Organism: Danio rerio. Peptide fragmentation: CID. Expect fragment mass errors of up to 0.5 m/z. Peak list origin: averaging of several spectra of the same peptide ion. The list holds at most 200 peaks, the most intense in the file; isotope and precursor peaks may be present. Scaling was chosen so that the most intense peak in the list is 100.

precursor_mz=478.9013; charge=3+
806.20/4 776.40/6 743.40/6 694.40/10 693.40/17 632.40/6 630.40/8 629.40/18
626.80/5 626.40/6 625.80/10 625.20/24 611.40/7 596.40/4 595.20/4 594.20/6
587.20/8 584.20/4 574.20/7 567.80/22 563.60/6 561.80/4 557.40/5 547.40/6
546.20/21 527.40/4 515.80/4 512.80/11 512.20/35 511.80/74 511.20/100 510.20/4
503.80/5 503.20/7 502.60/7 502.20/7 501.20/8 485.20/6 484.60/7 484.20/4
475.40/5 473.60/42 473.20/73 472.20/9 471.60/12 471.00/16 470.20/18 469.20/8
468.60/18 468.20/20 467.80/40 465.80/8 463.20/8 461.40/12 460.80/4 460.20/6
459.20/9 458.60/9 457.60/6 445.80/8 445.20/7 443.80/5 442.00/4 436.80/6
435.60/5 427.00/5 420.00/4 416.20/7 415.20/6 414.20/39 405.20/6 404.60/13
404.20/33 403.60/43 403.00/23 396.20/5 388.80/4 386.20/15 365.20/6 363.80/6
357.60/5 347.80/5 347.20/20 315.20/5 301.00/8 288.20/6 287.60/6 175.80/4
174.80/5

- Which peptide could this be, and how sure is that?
  GQDLSQIM(+15.99)EEIR [very strong]

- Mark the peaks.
  288.20 y2 +IR, 546.20 y4 +EE, 693.40 y5 +M(+15.99), 347.20 y5^2+, 403.60 y6^2+ +I, 467.80 y7^2+ +Q, 511.20 y8^2+ +S, 567.80 y9^2+ +L, 625.20 y10^2+ +D, 301.00 b3 +GQD, 414.20 b4 +L, 501.20 b5 +S, 629.40 b6 +Q, 386.20 a4, 473.20 precursor-H2O^3+, 415.20 b4 isotope, 630.40 b6 isotope

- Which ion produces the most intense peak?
  The m/z 511.20 peak is y8^2+, meaning the last 8 residues (SQIMEEIR), charge 2+.